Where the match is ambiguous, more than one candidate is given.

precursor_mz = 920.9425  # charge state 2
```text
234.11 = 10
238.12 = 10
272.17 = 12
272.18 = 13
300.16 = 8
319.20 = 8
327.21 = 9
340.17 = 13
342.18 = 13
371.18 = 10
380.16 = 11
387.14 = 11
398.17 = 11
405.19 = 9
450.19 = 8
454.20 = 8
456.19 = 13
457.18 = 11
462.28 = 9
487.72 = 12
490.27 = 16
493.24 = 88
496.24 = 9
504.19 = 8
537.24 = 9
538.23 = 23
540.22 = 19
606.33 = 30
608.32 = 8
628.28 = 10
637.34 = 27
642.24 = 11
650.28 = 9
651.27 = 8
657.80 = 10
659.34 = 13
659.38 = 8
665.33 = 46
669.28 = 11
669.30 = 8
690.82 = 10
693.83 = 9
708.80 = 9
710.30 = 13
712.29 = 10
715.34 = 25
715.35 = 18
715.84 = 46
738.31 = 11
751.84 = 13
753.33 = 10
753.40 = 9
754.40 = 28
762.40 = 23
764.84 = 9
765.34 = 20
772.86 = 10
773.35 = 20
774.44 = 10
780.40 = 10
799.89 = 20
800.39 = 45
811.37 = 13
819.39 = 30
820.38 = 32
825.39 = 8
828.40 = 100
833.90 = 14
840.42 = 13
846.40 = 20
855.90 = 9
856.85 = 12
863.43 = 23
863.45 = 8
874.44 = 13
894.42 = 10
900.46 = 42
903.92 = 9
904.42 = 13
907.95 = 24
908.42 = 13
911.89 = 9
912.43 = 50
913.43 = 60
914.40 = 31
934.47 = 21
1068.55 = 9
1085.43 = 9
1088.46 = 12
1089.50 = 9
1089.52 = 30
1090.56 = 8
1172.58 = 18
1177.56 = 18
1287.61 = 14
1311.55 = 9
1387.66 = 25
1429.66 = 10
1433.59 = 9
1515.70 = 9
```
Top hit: NAGPNTNGSQFFIC[Propionamide]TAK, 0.99
Mods: propionamide on C14
Molecular formula: C79H121N23O26S
Theoretical neutral mass: 1839.8574 Da
Matched intensity: 29%
Bonds covered: 10 of 16
Precursor neutral mass: 1839.870 Da
Peptide ends: one end was not made by the enzyme
Order not shown by the fragments: N1-A2, T6-N7, G8-Q10, T15-K17
Ions assigned: 319.20 y3; 340.17 b4; 454.20 b5; 493.24 y4; 537.24 b6-H2O; 538.23 b6-NH3; 606.33 y5; 651.27 b7-H2O; 669.30 b7; 753.40 y6; 799.89 y14²⁺; 819.39 y15-H2O²⁺; 828.40 y15²⁺; 900.46 y7; 912.43 precursor-NH3²⁺; 1088.46 b11; 1172.58 y10; 1387.66 y12

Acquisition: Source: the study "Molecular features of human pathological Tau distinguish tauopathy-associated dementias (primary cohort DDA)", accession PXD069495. The sample under study is from Homo sapiens. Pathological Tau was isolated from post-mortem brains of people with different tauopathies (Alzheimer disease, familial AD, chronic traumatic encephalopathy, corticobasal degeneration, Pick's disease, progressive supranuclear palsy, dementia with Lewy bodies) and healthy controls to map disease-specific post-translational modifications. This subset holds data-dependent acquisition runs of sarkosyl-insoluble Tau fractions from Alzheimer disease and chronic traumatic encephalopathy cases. Recorded for this sample: material: cerebral cortex; clinical group: chronic traumatic encephalopathy; extract: sarkosyl-insoluble fraction. The protein sample was treated with trypsin for digestion. Acquisition instrument: timsTOF Pro.